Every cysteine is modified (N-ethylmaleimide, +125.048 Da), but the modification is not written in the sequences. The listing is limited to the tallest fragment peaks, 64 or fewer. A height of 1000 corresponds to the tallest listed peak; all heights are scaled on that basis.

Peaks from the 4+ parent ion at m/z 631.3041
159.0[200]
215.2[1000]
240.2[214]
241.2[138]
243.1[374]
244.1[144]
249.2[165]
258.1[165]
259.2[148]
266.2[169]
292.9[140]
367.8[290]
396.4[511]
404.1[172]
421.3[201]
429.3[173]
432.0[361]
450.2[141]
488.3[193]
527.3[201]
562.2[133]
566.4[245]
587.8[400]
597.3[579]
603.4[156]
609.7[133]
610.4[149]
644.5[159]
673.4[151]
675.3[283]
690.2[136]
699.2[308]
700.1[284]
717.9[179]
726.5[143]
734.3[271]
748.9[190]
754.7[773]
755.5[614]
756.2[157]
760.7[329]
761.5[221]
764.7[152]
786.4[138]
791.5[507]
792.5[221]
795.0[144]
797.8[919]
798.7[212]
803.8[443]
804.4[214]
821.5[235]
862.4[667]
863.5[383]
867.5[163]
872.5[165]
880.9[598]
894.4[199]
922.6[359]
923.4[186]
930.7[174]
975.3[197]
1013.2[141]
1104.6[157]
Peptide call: LEQEYVHQVYEEIAGHFSSTR
Estimated confidence: 0.99
Theoretical neutral mass: 2521.1874 Da
Error: -0.0 ppm
Intensity explained: 45%
Bonds covered: 12 of 20
Protein: tRNA (carboxymethyluridine(34)-5-O)-methyltransferase ALKBH8 (ALKBH8, Q96BT7)
Organism: Homo sapiens
Precursor neutral mass: 2521.187 Da
Order not shown by the fragments: L1-E2, Q3-E4, H7-V9, Y10-E11, S18-R21
Peaks accounted for: {"215.2": "a2+", "862.4": "y8+", "880.9": "y15++", "597.3": "y5+", "396.4": "y7++", "791.5": "y7+", "587.8": "y15+++", "863.5": "y8+ 13C", "243.1": "b2+", "432.0": "y8++", "760.7": "y19+++", "699.2": "y12++", "367.8": "y6++", "675.3": "y17+++", "734.3": "y6+", "792.5": "y7+ 13C", "975.3": "y9+", "488.3": "y9++", "930.7": "y16++", "1104.6": "y10+", "450.2": "y4+"}

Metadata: Species in the dataset: Homo sapiens and Mus musculus. The study asks whether disrupting selenocysteine metabolism upstream of GPX4 drives oxidative cell death, measuring protein S-cysteinylation. PSTK-knockout human HT-1080 cells and Txnrd1-knockout mouse Pfa1 cells were treated with or without buthionine sulfoximine to deplete glutathione, in the presence of liproxstatin-1, and cysteinylated, NEM-capped and unmodified cysteines were quantified in the same run. Proteins were subjected to digestion with trypsin. Acquired on Orbitrap Fusion Lumos with HCD. Fragment m/z values are accurate only to about 0.5.